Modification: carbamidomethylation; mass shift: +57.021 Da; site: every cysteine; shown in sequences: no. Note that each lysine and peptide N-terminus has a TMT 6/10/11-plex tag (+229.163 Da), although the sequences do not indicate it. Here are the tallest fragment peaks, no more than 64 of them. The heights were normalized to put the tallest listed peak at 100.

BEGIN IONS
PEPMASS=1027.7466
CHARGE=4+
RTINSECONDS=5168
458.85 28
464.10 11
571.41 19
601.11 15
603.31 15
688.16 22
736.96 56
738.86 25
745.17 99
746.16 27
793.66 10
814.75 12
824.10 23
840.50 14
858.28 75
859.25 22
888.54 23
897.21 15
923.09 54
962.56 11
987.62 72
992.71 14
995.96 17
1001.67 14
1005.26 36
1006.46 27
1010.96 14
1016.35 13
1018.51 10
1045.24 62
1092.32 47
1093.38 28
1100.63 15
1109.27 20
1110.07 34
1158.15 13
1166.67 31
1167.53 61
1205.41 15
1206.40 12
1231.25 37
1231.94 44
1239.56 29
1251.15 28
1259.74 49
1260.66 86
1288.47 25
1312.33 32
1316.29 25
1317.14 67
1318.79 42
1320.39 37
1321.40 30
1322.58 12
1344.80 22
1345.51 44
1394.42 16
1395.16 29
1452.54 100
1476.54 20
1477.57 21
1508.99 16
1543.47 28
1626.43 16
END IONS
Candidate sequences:
* ISEKPGASEDNEEEDEDEGLGVDLSFIGSHAFAR (high)
Mods: only the fixed ones; Molecular formula: C170[13C]8H273N43[15N]2O66; Calculated monoisotopic mass: 4106.9598 Da; Precursor mass error: -0.6 ppm; Share of listed intensity explained: 64%; Bonds covered: 21 of 33; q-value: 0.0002; Source protein: Ganglioside-induced differentiation-associated protein 2 (Gdap2, Q9DBL2); Measured neutral mass: 4106.957 Da; Residues whose order the peaks leave open: I1-K4, P5-A7, S8-D10, D15-E16, A31-R34
Marked peaks: 458.85: b4^2+ | 464.10: y4 | 571.41: b7^2+ | 601.11: y5 | 603.31: y11^2+ | 688.16: y6 | 736.96: b10^2+ | 738.86: y14^2+ | 745.17: y7 | 746.16: y7 13C | 793.66: b11^2+ | 858.28: y8 | 859.25: y8 13C | 888.54: y17^2+ | 923.09: b13^2+ | 987.62: b14^2+ | 1005.26: y9 | 1006.46: y9 13C | 1092.32: y10 | 1093.38: y10 13C | 1109.27: b16^2+ | 1167.53: b17^2+ | 1205.41: y11 | 1206.40: y11 13C | 1231.94: b18^2+ | 1259.74: b19^2+ | 1316.29: b20^2+ | 1318.79: y24^2+ | 1320.39: y12 | 1321.40: y12 13C | 1345.51: b21^2+ | 1394.42: b22^2+ | 1452.54: b23^2+ | 1476.54: y14 | 1477.57: y14 13C | 1508.99: b24^2+

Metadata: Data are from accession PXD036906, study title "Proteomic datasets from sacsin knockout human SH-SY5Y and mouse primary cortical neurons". Source species: Mus musculus. Cleaved with trypsin. Frag. method: CID. Low-resolution MS/MS; allow 0.5 m/z on fragment masses.